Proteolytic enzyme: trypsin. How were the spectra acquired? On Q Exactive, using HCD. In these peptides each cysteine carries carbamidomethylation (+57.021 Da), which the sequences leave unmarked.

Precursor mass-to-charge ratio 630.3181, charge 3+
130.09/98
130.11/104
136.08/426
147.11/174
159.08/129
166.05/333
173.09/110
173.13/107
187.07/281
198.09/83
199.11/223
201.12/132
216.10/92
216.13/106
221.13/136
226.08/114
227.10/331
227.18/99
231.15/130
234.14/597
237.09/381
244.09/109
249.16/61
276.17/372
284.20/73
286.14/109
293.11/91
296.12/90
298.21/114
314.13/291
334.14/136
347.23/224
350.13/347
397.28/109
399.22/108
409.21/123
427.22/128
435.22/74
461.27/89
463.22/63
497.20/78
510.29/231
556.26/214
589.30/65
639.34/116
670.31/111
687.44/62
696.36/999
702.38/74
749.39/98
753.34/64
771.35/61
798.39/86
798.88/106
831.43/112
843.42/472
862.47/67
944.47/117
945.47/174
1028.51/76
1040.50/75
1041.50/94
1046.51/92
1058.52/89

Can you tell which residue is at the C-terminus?
K, that is, lysine.

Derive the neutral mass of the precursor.
The neutral mass is 1887.932 Da, from (m/z − 1.00728) × 3.

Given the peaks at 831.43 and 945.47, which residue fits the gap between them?
Spacing 114.04 -> asparagine (N), residue mass 114.04.

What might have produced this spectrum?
{"FKPESLENTFGEYISK": 0.99}

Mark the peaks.
- y1-NH3, 130.09
- imm Y, 136.08
- y1, 147.11
- internal GE-CO, 159.08
- internal SL-CO, 173.13
- internal GE, 187.07
- internal NT-H2O, 198.09
- internal PE-CO, 199.11
- internal SL, 201.12
- internal NT, 216.10
- y2-H2O, 216.13
- internal EN-H2O, 226.08
- internal PE, 227.10
- y2, 234.14
- internal EN, 244.09
- b2, 276.17
- internal EY, 293.11
- internal PES-H2O, 296.12
- internal PES, 314.13
- internal FGE, 334.14
- y3, 347.23
- internal GEY, 350.13
- internal PESL, 427.22
- internal GEYI, 463.22
- internal FGEY, 497.20
- y4, 510.29
- internal PESLE, 556.26
- b5, 589.30
- y5, 639.34
- internal PESLEN, 670.31
- y6, 696.36
- b6, 702.38
- y14-H2O++, 798.39
- y14-NH3++, 798.88
- b7, 831.43
- y7, 843.42
- y8, 944.47
- b8, 945.47
- b9-H2O, 1028.51
- y9-H2O, 1040.50
- y9-H2O isotope, 1041.50
- b9, 1046.51
- y9, 1058.52